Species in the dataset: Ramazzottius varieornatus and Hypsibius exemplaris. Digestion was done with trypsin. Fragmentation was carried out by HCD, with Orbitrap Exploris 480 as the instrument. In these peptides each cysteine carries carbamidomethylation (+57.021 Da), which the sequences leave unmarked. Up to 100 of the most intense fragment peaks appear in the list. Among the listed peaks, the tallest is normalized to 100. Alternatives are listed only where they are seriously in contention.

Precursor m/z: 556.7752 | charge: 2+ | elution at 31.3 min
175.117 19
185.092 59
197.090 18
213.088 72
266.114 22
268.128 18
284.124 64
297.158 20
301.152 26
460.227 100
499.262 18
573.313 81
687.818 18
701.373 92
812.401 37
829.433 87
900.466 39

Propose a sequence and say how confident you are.
DPAQQLGNNR
Match confidence: firm, 99%

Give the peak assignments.
175.117,y1
460.227,y4
573.313,y5
701.373,y6
829.433,y7
900.466,y8
499.262,y9++
213.088,b2
284.124,b3
812.401,y7-NH3
266.114,b3-H2O
185.092,a2
297.158,int(PAQ)

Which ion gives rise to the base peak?
m/z 460.227 is due to y4, that is, the last 4 residues (GNNR), charge 1+.